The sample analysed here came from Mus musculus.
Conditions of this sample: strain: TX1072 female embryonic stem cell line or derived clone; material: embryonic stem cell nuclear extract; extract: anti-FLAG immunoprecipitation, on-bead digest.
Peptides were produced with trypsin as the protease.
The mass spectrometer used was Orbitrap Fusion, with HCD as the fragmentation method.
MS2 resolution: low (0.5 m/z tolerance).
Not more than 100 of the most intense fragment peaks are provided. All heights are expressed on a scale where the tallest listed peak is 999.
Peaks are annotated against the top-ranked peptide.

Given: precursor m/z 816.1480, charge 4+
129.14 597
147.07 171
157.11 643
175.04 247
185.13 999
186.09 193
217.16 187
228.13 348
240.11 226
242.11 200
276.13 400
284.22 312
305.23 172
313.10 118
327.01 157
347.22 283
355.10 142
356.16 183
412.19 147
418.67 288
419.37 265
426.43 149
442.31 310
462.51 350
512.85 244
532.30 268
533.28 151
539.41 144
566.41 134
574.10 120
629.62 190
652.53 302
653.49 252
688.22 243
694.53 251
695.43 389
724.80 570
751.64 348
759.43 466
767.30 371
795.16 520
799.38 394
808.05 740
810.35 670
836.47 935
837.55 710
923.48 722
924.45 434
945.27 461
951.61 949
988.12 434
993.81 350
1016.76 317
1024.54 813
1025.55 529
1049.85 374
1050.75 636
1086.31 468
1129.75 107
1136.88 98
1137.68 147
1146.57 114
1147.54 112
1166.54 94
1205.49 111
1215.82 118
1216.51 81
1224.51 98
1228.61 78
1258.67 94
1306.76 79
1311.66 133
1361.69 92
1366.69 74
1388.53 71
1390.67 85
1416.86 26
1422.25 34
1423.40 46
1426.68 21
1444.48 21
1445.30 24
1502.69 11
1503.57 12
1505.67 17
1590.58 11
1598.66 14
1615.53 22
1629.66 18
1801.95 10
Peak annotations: 147.07 (y1 +K), 305.23 (y3 +SA), 442.31 (y4 +H), 652.53 (y6 +PI), 327.01 (y6++), 836.47 (y8 +PS), 418.67 (y8++), 923.48 (y9 +S), 462.51 (y9++), 1024.54 (y10 +T), 512.85 (y10++), 1137.68 (y11 +L), 1224.51 (y12 +S), 1311.66 (y13 +S), 751.64 (y15++ +SC), 795.16 (y16++ +S), 951.61 (y19++ +PSE), 1215.82 (y24++), 1361.69 (y26++ +YE), 993.81 (y28+++ +QQ), 185.13 (b2 +AL), 284.22 (b3 +V), 412.19 (b4 +Q), 129.14 (y1-H2O), 1416.86 (y27-H2O++), 157.11 (a2), 1025.55 (y10 M+1)
Peptide call: ALVQQYEGQQKSPSESSCSSLTSPSPIHSAK
Est. probability: 99%
Modified residues: none | Molecular formula: C137H221N39O51S | Error: +0.3 ppm | Explained intensity: 44% | Cleavages seen: 18 of 30 | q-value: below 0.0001 | From protein: Dixin (Dixdc1, Q80Y83) | Protein positions: 226-256 | Taxon: Mus musculus | Observed mass: 3260.563 Da | Residues the ladder does not order: A1-L2, Y6-E7, G8-S12, P13-E15, S17-C18, P24-S25, P26-I27, S29-A30